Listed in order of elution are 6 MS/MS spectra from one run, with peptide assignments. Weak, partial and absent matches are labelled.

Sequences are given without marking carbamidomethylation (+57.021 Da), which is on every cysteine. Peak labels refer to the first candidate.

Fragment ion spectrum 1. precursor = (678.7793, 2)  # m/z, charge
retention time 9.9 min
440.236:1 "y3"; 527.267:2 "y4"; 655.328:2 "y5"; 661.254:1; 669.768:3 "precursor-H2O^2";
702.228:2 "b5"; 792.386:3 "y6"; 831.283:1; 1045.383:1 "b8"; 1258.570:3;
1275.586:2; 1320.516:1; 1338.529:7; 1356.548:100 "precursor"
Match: SY(+79.97)SFHQSQHR [moderate]; else S(+79.97)YSFHQSQHR [very weak]; else SYS(+79.97)FHQSQHR [very weak]
The peaks do not settle the modification site.

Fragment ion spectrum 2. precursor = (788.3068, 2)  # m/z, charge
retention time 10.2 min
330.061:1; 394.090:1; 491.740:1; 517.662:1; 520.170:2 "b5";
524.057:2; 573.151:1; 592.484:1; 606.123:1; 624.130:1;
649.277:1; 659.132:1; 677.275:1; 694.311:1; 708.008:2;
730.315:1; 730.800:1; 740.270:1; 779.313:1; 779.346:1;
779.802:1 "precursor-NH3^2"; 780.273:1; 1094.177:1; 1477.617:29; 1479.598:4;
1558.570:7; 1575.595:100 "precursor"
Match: GSEMDNNCS(+79.97)PTRK [weak]; else GSEMDNNCSPT(+79.97)RK [very weak]
The peaks do not settle the modification site.

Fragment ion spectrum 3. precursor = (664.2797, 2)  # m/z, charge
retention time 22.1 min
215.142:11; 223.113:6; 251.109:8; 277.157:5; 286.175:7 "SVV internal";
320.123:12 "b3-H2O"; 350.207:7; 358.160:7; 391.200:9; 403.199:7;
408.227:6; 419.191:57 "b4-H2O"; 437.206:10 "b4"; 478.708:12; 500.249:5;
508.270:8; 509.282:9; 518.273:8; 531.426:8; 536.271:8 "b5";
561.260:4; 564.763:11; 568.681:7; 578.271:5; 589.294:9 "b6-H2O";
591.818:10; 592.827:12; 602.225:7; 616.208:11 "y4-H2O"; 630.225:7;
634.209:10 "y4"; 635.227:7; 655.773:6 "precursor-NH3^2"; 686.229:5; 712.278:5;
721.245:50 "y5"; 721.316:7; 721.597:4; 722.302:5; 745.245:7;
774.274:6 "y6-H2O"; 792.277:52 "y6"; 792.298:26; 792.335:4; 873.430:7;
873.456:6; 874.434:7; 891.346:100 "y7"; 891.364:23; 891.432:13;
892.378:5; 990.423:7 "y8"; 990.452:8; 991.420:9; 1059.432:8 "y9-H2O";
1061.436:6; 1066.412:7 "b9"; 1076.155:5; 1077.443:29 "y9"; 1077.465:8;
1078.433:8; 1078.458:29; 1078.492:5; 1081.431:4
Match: SYSVVASEY(+79.97)DK [very strong]

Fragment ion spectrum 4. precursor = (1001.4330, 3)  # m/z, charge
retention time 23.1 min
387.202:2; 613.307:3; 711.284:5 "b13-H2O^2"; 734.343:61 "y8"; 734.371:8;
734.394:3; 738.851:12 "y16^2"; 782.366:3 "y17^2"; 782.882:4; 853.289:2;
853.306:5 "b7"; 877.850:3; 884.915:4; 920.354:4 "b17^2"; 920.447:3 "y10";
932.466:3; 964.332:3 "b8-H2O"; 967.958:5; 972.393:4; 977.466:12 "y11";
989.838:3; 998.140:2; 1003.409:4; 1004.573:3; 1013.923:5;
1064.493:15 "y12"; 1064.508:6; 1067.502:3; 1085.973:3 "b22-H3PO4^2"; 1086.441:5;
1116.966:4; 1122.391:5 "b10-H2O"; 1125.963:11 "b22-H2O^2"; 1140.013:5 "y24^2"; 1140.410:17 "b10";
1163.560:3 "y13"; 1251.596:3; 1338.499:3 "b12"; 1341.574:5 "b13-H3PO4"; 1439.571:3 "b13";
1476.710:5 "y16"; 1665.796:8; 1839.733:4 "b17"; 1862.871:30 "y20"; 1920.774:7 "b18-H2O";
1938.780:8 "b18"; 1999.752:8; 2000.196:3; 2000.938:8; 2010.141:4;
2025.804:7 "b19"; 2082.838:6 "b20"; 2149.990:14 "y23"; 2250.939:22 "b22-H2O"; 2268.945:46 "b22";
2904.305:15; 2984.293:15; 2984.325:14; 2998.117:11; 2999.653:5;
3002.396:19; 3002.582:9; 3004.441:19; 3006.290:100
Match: EDKS(+79.97)PSEESAPTTSPESVSGSVPSSGSSGR [strong]; else EDKSPS(+79.97)EESAPTTSPESVSGSVPSSGSSGR [very weak]
The peaks do not settle the modification site.

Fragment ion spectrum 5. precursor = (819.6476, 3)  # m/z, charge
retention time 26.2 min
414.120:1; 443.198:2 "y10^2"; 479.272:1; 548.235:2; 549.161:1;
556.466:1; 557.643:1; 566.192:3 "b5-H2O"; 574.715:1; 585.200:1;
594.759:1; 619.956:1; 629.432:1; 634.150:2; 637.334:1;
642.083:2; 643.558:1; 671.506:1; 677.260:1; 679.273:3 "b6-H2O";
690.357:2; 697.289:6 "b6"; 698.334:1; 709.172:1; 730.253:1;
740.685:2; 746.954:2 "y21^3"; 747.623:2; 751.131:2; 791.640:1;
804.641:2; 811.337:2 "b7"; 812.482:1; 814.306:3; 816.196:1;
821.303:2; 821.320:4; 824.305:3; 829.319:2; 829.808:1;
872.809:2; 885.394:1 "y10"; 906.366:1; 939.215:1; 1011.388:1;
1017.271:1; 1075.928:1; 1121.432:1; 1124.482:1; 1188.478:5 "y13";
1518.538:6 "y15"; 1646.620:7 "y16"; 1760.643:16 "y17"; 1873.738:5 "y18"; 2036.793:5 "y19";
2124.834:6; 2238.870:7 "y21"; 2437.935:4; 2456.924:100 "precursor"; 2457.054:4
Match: SMDSYLNQSY(+79.97)GMDNHSGGGGGSR [strong]

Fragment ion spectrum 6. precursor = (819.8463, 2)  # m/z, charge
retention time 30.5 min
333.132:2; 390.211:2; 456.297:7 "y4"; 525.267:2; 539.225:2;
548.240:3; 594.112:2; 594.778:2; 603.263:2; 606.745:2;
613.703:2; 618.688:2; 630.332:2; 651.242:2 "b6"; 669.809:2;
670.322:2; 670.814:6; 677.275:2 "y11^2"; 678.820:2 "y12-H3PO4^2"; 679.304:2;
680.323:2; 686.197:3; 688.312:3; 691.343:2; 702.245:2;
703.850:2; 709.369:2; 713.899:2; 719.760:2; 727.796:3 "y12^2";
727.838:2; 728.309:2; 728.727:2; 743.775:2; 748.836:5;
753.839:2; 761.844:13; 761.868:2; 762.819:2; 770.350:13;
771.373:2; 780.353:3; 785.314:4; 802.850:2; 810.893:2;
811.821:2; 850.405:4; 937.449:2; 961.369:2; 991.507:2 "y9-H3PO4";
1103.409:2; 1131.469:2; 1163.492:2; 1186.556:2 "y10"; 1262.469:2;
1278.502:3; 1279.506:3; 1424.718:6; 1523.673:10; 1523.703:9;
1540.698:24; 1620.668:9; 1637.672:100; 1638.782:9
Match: SPTS(+79.97)PTS(+79.97)PHMPALR [moderate]; else SPT(+79.97)SPTS(+79.97)PHMPALR [very weak]
The peaks do not settle the modification site.

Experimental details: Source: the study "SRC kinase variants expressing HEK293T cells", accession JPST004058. This one is from Homo sapiens. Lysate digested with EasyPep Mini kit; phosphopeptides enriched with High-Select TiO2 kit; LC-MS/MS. Recorded for this sample: strain: HEK293T; material: cell lysate; extract: TiO2 phosphopeptide enrichment. Cleavage enzyme: trypsin.